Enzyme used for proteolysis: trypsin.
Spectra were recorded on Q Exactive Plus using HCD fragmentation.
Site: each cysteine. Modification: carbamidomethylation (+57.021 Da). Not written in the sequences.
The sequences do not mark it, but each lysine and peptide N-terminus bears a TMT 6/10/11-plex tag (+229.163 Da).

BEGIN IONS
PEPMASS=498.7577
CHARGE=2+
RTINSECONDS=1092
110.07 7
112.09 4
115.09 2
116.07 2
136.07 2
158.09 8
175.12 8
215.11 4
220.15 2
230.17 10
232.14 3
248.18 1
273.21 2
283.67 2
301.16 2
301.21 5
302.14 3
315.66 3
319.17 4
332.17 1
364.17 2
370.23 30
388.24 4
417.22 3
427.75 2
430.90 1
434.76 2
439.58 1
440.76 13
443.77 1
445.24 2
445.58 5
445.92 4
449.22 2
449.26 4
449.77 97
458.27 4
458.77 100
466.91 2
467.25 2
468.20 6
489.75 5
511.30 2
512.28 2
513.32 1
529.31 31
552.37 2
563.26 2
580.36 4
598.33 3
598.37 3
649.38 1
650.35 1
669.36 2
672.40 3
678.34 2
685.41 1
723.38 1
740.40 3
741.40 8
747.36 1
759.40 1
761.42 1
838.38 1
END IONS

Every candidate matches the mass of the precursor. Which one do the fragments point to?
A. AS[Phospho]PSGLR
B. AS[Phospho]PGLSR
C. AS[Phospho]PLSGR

The answer is C.

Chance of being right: 99%
Ions assigned: 112.09 -> immonium R-NH3, 158.09 -> y1-NH3, 175.12 -> y1, 215.11 -> y2-NH3, 230.17 -> whole tag, 232.14 -> y2, 273.21 -> a1, 301.16 -> y3-H2O, 301.21 -> b1, 302.14 -> y3-NH3, 319.17 -> y3, 370.23 -> b2-H3PO4, 449.77 -> precursor-H3PO4^2, 468.20 -> b2, 489.75 -> precursor-H2O^2, 511.30 -> y5-H2O, 512.28 -> y5-NH3, 529.31 -> y5, 580.36 -> b4-H3PO4, 598.33 -> y6-H3PO4, 650.35 -> a4, 678.34 -> b4, 747.36 -> b5-H2O